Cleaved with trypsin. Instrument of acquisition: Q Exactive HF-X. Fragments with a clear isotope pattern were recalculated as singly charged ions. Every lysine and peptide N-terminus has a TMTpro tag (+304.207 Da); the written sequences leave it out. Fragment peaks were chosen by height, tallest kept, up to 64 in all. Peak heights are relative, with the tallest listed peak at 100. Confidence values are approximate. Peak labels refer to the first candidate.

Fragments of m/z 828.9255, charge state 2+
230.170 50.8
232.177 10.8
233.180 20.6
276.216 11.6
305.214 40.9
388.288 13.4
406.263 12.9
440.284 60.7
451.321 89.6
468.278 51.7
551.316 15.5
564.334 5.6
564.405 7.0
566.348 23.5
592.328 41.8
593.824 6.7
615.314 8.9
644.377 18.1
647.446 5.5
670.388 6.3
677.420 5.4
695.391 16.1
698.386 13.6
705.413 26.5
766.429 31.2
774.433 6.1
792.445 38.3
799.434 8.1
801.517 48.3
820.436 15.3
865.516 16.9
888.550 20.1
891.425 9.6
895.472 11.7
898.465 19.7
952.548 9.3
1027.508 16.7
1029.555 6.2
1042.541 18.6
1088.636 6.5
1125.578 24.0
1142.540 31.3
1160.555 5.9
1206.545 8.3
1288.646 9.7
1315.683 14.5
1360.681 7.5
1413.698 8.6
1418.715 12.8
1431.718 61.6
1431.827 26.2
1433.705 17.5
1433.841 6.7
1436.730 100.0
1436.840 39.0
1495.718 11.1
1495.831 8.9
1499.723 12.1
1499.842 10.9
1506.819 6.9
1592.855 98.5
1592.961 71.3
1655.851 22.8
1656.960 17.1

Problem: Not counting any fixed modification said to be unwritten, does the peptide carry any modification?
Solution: Yes, it has oxidation on M2.

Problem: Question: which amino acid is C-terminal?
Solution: K (lysine).

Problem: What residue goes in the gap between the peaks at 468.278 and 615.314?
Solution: The gap equals 147.036 and corresponds to methionine (M) with oxidation, which has a residue mass of 147.035.

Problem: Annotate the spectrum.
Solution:
ion	m/z
y1 +K	451.321
y2 +D	566.348
y3 +E	695.391
y4 +A	766.429
y5 +E	895.472
y6 +F	1042.541
b1 +Y	468.278
b2 +M(ox)	615.314
b4 +FE	891.425
y7-CH4SO	1125.578
b2-CH4SO	551.316
b3-CH4SO	698.386
b5-CH4SO	898.465
b6-CH4SO	1027.508
b7-CH4SO	1142.540
a1	440.284
whole tag	305.214

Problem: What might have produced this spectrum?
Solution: YM(ox)FEAEDK, almost certain